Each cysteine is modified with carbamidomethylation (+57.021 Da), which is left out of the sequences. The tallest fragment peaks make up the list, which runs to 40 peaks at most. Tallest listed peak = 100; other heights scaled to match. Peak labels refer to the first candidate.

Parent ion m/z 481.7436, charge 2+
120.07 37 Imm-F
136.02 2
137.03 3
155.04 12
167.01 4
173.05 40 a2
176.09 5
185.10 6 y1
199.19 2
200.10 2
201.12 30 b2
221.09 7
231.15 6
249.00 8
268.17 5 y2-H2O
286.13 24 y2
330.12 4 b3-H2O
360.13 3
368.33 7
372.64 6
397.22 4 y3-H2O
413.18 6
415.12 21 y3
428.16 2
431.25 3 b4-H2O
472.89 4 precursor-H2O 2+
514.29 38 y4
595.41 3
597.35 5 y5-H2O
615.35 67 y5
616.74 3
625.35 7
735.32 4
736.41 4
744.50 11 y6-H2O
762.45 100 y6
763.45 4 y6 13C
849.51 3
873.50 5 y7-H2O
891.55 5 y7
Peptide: AEFTVETR[Label:13C(6)15N(4)]
Probability correct: 0.99
Molecular formula: C35[13C]6H65N7[15N]4O15; Calculated mass: 961.4744 Da; Explained intensity: 80%; Bond coverage: 7 of 7; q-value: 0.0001; From protein: Filamin-A (FLNA, P21333); Position in protein: 302-309; Species: Homo sapiens; Observed mass: 961.473 Da; Order not fixed by the main ion series: none

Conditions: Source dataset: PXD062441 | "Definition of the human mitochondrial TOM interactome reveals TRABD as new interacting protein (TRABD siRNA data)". Taxonomy: Homo sapiens. Experimental condition: strain: HEK293 Flp-In T-REx; material: whole cell lysate; medium: SILAC DMEM high glucose with 10% dialyzed FBS; time: 72 h after siRNA transfection; silac mix: TRABD siRNA versus non-targeting siRNA. Peptides were generated by digestion with trypsin. Fragmentation was carried out by HCD, with Orbitrap Ascend as the instrument. Low-resolution MS/MS; allow 0.5 m/z on fragment masses.